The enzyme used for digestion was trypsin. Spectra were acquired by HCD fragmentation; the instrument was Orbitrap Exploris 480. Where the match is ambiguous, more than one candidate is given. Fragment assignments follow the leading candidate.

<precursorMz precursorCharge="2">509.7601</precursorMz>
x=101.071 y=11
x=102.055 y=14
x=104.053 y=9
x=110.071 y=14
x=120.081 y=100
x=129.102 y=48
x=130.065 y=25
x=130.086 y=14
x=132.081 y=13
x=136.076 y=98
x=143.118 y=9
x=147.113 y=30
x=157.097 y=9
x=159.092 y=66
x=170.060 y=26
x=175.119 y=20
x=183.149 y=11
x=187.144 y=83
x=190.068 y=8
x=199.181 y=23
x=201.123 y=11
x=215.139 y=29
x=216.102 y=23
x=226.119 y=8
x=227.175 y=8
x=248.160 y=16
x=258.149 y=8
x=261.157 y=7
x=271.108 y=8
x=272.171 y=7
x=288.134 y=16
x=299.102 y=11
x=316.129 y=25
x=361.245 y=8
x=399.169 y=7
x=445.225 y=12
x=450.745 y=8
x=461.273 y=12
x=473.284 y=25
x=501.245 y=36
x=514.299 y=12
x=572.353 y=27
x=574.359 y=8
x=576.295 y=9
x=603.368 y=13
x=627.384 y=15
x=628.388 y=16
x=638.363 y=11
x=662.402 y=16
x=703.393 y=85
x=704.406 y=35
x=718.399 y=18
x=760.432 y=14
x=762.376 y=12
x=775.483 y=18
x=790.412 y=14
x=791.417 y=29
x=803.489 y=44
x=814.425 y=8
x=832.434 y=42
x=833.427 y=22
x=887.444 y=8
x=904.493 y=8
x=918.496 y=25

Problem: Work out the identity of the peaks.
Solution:
175.119: y1+ +R
473.284: y4+ +GQL
572.353: y5+ +V
703.393: y6+ +M
832.434: y7+ +E
316.129: b2+ +WE
814.425: y7-H2O+
288.134: a2+
501.245: precursor-NH3++
101.071: imm(Q)
102.055: imm(E)
104.053: imm(M)
159.092: imm(W)

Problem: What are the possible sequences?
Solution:
#1 WEMVGQLR (near certain)

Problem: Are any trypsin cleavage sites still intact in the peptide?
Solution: It has none.